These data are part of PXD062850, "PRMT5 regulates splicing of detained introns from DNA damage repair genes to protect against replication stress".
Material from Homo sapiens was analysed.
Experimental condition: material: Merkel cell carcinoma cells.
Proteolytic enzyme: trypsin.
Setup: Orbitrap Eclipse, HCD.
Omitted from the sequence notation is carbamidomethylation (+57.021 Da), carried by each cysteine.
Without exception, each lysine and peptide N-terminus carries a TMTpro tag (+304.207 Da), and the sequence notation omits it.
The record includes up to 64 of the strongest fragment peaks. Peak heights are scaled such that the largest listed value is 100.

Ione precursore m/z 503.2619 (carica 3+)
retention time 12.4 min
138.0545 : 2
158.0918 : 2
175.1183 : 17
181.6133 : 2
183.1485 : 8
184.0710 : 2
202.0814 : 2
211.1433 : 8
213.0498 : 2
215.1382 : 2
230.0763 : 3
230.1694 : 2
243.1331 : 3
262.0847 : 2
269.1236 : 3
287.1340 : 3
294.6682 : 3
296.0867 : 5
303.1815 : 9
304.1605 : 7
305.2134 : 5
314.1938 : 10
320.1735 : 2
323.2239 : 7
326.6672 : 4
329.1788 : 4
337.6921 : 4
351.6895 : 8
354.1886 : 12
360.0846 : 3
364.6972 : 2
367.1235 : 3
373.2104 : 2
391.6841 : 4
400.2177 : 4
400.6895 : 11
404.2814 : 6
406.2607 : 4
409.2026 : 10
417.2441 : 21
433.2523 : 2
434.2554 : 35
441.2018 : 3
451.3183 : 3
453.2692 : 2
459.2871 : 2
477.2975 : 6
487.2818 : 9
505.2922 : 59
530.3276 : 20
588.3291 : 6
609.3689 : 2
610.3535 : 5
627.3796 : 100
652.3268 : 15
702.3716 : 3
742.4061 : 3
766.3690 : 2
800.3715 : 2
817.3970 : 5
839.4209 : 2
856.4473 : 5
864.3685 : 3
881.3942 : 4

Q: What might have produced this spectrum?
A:
- EAM[Oxidation]NDPLLER (99%)

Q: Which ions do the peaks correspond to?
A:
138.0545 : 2 [?]
158.0918 : 2 [y1-NH3]
175.1183 : 17 [y1]
181.6133 : 2 [?]
183.1485 : 8 [int PL-CO]
184.0710 : 2 [?]
202.0814 : 2 [int ND-CO]
211.1433 : 8 [int PL]
213.0498 : 2 [?]
215.1382 : 2 [int LE-CO]
230.0763 : 3 [int ND]
230.1694 : 2 [?]
243.1331 : 3 [int LE]
262.0847 : 2 [int M[Oxidation]N]
269.1236 : 3 [?]
287.1340 : 3 [y2-NH3]
294.6682 : 3 [?]
296.0867 : 5 [?]
303.1815 : 9 [?]
304.1605 : 7 [y2]
305.2134 : 5 [intact tag]
314.1938 : 10 [y5++]
320.1735 : 2 [?]
323.2239 : 7 [?]
326.6672 : 4 [?]
329.1788 : 4 [?]
337.6921 : 4 [?]
351.6895 : 8 [?]
354.1886 : 12 [?]
360.0846 : 3 [?]
364.6972 : 2 [?]
367.1235 : 3 [?]
373.2104 : 2 [?]
391.6841 : 4 [?]
400.2177 : 4 [y3-NH3]
400.6895 : 11 [?]
404.2814 : 6 [?]
406.2607 : 4 [a1]
409.2026 : 10 [?]
417.2441 : 21 [y3]
433.2523 : 2 [?]
434.2554 : 35 [b1]
441.2018 : 3 [?]
451.3183 : 3 [?]
453.2692 : 2 [int PLLE]
459.2871 : 2 [?]
477.2975 : 6 [a2]
487.2818 : 9 [b2-H2O]
505.2922 : 59 [b2]
530.3276 : 20 [y4]
588.3291 : 6 [b3-CH4SO]
609.3689 : 2 [y5-H2O]
610.3535 : 5 [y5-NH3]
627.3796 : 100 [y5]
652.3268 : 15 [b3]
702.3716 : 3 [b4-CH4SO]
742.4061 : 3 [y6]
766.3690 : 2 [b4]
800.3715 : 2 [?]
817.3970 : 5 [b5-CH4SO]
839.4209 : 2 [y7-NH3]
856.4473 : 5 [y7]
864.3685 : 3 [b5-NH3]
881.3942 : 4 [b5]

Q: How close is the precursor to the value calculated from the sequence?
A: The deviation from the calculated m/z of 503.2630 is -2.3 ppm.

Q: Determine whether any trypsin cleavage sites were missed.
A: None.

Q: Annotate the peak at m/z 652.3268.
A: The peak at m/z 652.3268 comes from b3, that is, the first 3 residues (EAM), charge 1+.